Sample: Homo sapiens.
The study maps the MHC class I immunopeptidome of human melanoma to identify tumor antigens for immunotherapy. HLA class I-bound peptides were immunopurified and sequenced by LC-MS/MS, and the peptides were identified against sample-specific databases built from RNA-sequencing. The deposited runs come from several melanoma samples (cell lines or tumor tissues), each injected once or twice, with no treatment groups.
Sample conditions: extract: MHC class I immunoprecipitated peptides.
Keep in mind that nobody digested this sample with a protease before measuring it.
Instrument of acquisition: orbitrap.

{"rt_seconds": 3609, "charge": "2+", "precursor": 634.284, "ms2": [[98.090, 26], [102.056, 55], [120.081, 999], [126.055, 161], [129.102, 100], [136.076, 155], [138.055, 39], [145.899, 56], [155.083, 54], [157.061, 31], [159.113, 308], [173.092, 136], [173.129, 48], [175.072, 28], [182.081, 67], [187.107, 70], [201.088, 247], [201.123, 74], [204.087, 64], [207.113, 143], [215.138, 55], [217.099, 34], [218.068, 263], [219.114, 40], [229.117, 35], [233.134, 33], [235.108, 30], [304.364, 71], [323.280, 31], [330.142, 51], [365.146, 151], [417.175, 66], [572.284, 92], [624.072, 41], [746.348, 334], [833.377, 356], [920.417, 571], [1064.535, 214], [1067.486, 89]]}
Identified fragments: {"y1 +Y": 182.081, "y4 +SFR": 572.284, "y6 +SS": 746.348, "y7 +S": 833.377, "y8 +S": 920.417, "y9 +F": 1067.486, "b2 +EA": 201.088, "b3-H2O": 330.142, "b4-H2O": 417.175, "a1": 102.056, "a2": 173.092, "int(SS-H2O)": 157.061, "int(SS)": 175.072, "int(FS-CO)": 207.113, "int(FS-H2O)": 217.099, "int(AF)": 219.114, "int(FS)": 235.108, "imm. F": 120.081, "imm. Y": 136.076}
Top hit: EAFSSSSSFRY
Match probability: 99%
Mods: none
Elemental formula: C56H78N14O20
Organism: Homo sapiens
Neutral mass: 1266.553 Da
Order not fixed by the main ion series: E1-A2, S8-R10